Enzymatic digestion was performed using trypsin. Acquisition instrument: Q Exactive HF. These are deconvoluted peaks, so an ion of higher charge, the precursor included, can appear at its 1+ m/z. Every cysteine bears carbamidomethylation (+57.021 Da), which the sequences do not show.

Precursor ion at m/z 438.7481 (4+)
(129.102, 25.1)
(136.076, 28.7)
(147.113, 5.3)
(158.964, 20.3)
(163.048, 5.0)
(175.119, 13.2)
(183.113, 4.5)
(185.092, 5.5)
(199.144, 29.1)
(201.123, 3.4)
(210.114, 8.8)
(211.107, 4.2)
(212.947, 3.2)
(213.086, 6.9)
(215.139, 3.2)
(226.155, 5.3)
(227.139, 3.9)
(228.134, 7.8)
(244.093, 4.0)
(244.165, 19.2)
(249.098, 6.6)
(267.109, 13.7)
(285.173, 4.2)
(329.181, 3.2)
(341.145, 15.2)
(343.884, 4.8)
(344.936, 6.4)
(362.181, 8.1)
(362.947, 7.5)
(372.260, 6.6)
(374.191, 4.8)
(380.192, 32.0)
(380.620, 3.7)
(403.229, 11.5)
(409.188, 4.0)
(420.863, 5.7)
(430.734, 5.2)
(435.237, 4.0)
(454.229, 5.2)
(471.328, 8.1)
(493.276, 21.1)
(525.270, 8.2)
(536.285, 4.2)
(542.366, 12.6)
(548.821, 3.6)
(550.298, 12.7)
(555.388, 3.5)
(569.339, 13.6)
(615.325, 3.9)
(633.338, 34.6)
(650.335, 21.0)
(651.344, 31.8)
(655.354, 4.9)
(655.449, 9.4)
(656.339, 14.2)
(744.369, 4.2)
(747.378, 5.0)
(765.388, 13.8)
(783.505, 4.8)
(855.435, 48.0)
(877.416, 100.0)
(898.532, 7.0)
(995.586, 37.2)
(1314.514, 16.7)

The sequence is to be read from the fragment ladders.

For the precursor at m/z 438.7481 in charge state 4+, the neutral mass is 1750.963 Da.

We read the y series from the C-terminus, starting from water plus a proton (19.018):
y1 147.113: +128.095 = K
y2 244.165: +97.052 = P
y3 372.260: +128.095 = K
y4 471.328: +99.068 = V
y5 542.366: +71.038 = A
y6 655.449: +113.083 = L/I
y7 783.505: +128.056 = Q
y8 898.532: +115.027 = D
y9 995.586: +97.054 = P
End of the y ladder to MH+: 756.38 = unidentified residues

The b ions, taken from the N-terminus, build up from a proton (1.007):
b2 267.109: +266.102 = tentatively E + H, order unknown
b3 380.192: +113.083 = L/I
b4 493.276: +113.084 = L/I
b5 656.339: +163.063 = Y

From b 656.339, y 995.586 and the neutral mass: 101.05 = T

What the steps support is [266.102]LLYTPDQLAVKPK; they leave the rest open. L = Leu or Ile.

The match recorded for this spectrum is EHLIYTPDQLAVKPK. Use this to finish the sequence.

266.102 = EH (calculated 266.102)
The whole peptide comes to 1750.962 Da, against 1750.963 measured.

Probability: 99%
Peak labels:
m/z 995.586: y9+
m/z 380.192: b3+
m/z 136.076: immonium Y
m/z 129.102: y1-H2O+
m/z 493.276: b4+
m/z 244.165: y2+
m/z 341.145: int PDQ
m/z 656.339: b5+
m/z 267.109: b2+
m/z 542.366: y5+
m/z 655.449: y6+
m/z 525.270: int PDQLA
m/z 471.328: y4+
m/z 362.181: b3-H2O+
m/z 898.532: y8+
m/z 372.260: y3+
m/z 249.098: b2-H2O+
m/z 147.113: y1+
m/z 226.155: y2-H2O+
m/z 454.229: int PDQL
m/z 783.505: y7+
m/z 227.139: y2-NH3+
m/z 548.821: y10++